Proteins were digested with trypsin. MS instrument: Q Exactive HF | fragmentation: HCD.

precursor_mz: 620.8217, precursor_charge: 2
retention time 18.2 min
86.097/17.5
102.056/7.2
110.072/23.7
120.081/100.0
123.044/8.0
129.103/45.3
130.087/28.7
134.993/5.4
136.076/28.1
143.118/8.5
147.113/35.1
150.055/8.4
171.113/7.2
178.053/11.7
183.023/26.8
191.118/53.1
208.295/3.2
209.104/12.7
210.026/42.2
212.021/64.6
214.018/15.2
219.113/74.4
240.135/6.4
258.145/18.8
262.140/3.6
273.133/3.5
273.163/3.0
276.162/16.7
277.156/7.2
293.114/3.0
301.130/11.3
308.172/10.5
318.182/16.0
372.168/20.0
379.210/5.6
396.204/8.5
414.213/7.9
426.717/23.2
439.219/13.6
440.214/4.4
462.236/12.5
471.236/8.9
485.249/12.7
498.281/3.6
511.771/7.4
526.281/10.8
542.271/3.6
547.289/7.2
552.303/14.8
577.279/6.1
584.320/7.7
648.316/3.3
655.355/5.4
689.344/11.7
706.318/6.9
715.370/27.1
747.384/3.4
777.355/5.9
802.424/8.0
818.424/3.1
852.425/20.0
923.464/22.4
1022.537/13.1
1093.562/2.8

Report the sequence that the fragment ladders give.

The 2+ precursor ion, m/z 620.8217, has neutral mass 1239.629 Da.

With water plus a proton (19.018) as the starting point, the y ladder from the C-terminus reads:
y1 147.113: +128.095 = K
y3 439.219: +292.106 = a gap (could be E + Y, in either order)
y4 552.303: +113.084 = L/I
y5 715.370: +163.067 = Y
y6 852.425: +137.055 = H
y7 923.464: +71.039 = A
y8 1022.537: +99.073 = V
y9 1093.562: +71.025 = A
Step from the last y ion to MH+: 147.07 = F

b series, reading in from the N-terminus, initial value a proton (1.007):
b2 219.113: +218.106 = a gap (could be A + F, in either order)
b3 318.182: +99.069 = V
b5 526.281: +208.099 = a gap (could be A + H, in either order)
b6 689.344: +163.063 = Y
b7 802.424: +113.080 = L/I
From the last b ion to the whole peptide (MH+, less water): 420.20 = a gap of unknown composition

These singly charged ions give only part of the sequence: FAVAHYL(292.106 Da)K. L = Leu or Ile.

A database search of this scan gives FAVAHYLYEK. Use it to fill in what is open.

- YE: calculated 292.106, observed 292.106
Calculated mass 1239.629 Da; observed 1239.629 Da.

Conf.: secure
Labelled peaks:
m/z 147.113: y1
m/z 439.219: y3
m/z 552.303: y4
m/z 715.370: y5
m/z 852.425: y6
m/z 426.717: y6(2+)
m/z 923.464: y7
m/z 462.236: y7(2+)
m/z 1022.537: y8
m/z 511.771: y8(2+)
m/z 1093.562: y9
m/z 547.289: y9(2+)
m/z 219.113: b2
m/z 318.182: b3
m/z 526.281: b5
m/z 689.344: b6
m/z 802.424: b7
m/z 129.103: y1-H2O
m/z 130.087: y1-NH3
m/z 258.145: y2-H2O
m/z 191.118: a2
m/z 498.281: a5
m/z 143.118: internal AV-CO
m/z 171.113: internal AV
m/z 209.104: internal AH
m/z 273.133: internal HY-CO
m/z 277.156: internal YL
m/z 293.114: internal YE
m/z 301.130: internal HY
m/z 308.172: internal VAH
m/z 372.168: internal AHY
m/z 379.210: internal AVAH
m/z 414.213: internal HYL
m/z 471.236: internal VAHY
m/z 485.249: internal AHYL
m/z 577.279: internal HYLY
m/z 86.097: imm(L/I)
m/z 102.056: imm(E)
m/z 110.072: imm(H)
m/z 120.081: imm(F)
m/z 136.076: imm(Y)